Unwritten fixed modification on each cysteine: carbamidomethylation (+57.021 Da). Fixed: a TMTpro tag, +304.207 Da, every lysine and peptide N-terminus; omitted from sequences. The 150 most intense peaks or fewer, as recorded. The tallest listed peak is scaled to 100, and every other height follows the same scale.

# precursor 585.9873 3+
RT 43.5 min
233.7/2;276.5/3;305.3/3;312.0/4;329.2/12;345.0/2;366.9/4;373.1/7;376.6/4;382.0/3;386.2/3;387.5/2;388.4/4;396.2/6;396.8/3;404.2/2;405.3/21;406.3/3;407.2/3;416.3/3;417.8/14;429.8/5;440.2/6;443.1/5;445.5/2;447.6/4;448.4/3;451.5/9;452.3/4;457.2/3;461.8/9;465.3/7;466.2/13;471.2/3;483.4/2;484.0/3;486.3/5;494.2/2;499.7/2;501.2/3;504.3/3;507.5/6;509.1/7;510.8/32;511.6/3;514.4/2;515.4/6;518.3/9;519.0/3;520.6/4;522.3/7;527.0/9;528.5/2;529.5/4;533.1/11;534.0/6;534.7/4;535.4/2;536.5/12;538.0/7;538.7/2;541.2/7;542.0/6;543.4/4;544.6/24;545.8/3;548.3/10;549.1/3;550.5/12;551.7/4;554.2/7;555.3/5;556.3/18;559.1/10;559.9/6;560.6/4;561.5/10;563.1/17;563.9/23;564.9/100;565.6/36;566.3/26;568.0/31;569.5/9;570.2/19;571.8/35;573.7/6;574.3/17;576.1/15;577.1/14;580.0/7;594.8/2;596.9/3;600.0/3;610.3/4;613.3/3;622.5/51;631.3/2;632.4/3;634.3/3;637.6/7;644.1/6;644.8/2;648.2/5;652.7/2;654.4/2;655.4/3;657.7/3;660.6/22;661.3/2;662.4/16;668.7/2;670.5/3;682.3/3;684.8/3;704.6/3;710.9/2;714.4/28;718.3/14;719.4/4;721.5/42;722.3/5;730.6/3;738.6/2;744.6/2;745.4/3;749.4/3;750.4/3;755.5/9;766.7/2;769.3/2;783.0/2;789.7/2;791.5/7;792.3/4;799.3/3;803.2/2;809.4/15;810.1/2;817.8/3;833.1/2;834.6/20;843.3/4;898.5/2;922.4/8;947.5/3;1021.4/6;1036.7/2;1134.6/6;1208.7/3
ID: AGN[Deamidated]NM[Oxidation]LLVGVHGPR [80%]; AGNN[Deamidated]M[Oxidation]LLVGVHGPR [15%]
From protein: Filamin-A (FLNA, P21333)
What each peak is under the best match: y3 (329.2), y4 (466.2), y5 (565.6), y6 (622.5), y7 (721.5), y8 (834.6), y8^2 (417.8), y11 (1208.7), b5 (809.4), b6 (922.4), b7^2 (518.3), b8 (1134.6), b8^2 (568.0), b11^2 (714.4), b8-H2O^2 (559.1), a2 or b5^2 (405.3), b4 or y12^2 (662.4), y7 iso1 (722.3)

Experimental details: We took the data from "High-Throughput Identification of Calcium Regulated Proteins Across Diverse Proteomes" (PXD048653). The sample originates from Homo sapiens. Experimental condition: strain: HEK293T; material: cell lysate, soluble fraction after heating; treatment: thermal gradient 42-62 °C (PISA); fraction: 3. The proteins were cleaved with trypsin. How were the spectra acquired? On Orbitrap Eclipse, using CID. MS2 resolution: low (0.5 m/z tolerance).